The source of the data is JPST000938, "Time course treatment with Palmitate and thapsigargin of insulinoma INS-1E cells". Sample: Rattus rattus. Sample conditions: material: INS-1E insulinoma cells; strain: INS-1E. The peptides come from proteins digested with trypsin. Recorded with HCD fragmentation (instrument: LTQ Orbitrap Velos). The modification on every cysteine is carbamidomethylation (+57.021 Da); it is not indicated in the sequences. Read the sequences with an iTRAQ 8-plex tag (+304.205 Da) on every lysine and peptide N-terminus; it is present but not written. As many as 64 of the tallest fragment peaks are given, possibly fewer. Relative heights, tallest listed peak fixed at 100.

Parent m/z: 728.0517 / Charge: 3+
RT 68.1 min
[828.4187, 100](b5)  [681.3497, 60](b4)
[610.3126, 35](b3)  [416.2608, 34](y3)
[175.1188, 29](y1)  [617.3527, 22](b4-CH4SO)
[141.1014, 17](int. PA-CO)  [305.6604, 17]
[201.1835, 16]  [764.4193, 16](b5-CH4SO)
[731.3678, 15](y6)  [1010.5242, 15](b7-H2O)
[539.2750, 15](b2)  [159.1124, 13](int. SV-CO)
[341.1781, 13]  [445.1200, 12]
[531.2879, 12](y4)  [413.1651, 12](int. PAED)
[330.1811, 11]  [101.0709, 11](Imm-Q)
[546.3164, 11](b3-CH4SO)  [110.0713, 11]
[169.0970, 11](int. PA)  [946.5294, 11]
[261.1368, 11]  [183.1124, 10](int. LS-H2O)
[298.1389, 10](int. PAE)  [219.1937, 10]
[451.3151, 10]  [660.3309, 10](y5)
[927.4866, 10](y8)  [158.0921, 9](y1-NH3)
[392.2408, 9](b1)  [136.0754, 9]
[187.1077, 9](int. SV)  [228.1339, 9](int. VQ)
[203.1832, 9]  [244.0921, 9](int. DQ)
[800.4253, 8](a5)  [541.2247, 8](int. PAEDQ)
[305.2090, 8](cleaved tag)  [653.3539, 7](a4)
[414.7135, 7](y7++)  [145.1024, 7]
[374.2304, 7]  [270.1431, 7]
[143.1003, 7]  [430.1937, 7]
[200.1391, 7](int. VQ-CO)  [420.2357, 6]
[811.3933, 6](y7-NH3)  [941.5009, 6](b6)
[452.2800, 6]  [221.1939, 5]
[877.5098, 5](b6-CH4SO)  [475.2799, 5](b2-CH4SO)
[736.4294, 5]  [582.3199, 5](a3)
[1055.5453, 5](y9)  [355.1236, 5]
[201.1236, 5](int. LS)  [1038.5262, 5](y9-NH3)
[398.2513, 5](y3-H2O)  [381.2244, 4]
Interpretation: SM[Oxidation]AAFLSVQVPAEDQIR (prob. 99%)
Modifications: oxidation on M2; Error: -3.4 ppm; Intensity explained: 75%; Bonds covered: 14 of 16; Protein: Ectopic P-granules 5 autophagy tethering factor (Epg5, A0A0G2JZ84); Residues: 2484-2500; Stretches of unproven order: S7-V8, Q15-I16